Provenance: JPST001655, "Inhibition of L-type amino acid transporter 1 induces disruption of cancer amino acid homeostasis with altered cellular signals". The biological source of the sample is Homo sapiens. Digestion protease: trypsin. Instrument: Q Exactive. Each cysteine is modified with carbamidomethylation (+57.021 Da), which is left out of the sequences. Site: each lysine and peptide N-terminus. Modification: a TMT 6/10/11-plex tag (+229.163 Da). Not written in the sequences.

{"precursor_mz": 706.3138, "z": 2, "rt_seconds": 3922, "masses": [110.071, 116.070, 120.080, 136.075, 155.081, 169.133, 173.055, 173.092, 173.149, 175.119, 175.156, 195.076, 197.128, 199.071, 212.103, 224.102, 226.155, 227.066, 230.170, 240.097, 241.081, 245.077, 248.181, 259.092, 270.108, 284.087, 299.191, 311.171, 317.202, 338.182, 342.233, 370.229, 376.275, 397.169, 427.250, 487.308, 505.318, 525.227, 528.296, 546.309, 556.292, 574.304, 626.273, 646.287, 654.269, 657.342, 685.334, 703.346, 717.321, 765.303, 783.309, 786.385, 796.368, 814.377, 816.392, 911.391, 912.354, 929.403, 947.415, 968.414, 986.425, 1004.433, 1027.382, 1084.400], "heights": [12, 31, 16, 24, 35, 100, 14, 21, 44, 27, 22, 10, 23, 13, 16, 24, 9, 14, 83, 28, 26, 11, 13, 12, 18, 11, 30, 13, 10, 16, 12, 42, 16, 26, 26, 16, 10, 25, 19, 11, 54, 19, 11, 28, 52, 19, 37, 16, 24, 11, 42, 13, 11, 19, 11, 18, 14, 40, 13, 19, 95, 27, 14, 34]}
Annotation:
mz,ion
230.170,whole tag
270.108,internal DGP
370.229,b2-H3PO4+
397.169,b1+
427.250,b3-H3PO4+
525.227,b3+
556.292,b4-H3PO4+
626.273,a4+
654.269,b4+
685.334,b5-H3PO4+
765.303,b5-H2O+
783.309,b5+
814.377,b6-H3PO4+
912.354,b6+
929.403,b7-H3PO4+
986.425,b8-H3PO4+
1027.382,b7+
1084.400,b8+
Best match: S[Phospho]AGEEEDGPVL
Confidence: 99%
Modifications: phosphorylation on S1
Bond coverage: 7 of 10
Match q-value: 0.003
Protein's organism: Homo sapiens
Precursor neutral mass: 1410.613 Da